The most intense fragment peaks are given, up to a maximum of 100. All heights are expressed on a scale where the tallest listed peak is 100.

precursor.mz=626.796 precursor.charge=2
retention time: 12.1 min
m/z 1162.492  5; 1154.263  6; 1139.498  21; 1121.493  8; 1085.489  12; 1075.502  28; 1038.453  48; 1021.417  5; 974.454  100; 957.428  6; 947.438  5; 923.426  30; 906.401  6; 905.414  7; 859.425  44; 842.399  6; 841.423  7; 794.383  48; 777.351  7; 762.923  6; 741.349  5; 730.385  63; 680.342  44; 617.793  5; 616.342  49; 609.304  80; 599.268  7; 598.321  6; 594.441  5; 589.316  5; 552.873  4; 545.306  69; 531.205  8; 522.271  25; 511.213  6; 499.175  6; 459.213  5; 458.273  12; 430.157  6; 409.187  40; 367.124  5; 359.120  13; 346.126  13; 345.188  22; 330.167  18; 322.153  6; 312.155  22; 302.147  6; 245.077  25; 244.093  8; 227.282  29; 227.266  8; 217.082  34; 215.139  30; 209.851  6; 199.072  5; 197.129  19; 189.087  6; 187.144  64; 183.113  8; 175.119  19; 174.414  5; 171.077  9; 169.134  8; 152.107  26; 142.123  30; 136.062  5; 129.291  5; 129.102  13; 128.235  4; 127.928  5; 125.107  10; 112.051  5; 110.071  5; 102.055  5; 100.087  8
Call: LTDENASISM(+15.99)R
Conf.: very strong, 99%
Mods: oxidation on M10; Elemental formula: C49H85N15O21S; Theoretical neutral mass: 1251.5765 Da; Intensity explained: 78%; Bond coverage: 10 of 10; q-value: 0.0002; Neutral mass: 1251.577 Da; Specificity: one end was not made by the enzyme; Residues whose order the peaks leave open: none
Matched peaks: y(1) (175.119) | y(2) (322.153) | y(3) (409.187) | y(4) (522.271) | y(5) (609.304) | y(6) (680.342) | y(7) (794.383) | y(8) (923.426) | y(9) (1038.453) | y(10) (1139.498) | b(2) (215.139) | b(3) (330.167) | b(4) (459.213) | y(3)-CH4SO (345.188) | y(4)-CH4SO (458.273) | y(5)-CH4SO (545.306) | y(6)-CH4SO (616.342) | y(7)-CH4SO (730.385) | y(7)-NH3 (777.351) | y(8)-CH4SO (859.425) | y(8)-H2O (905.414) | y(8)-NH3 (906.401) | y(9)-CH4SO (974.454) | y(9)-NH3 (1021.417) | y(9)-NH3 2+ (511.213) | y(10)-CH4SO (1075.502) | y(10)-H2O (1121.493) | b(2)-H2O (197.129) | b(3)-H2O (312.155) | a(2) (187.144) | prec-H2O 2+ (617.793) | TD-CO internal (189.087) | TD-H2O internal (199.072) | TD internal (217.082) | EN internal (244.093) | DE internal (245.077) | TDE internal (346.126) | DEN internal (359.120) | DENA internal (430.157) | imm E (102.055)

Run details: Digestion: trypsin. Ions fragmented via HCD.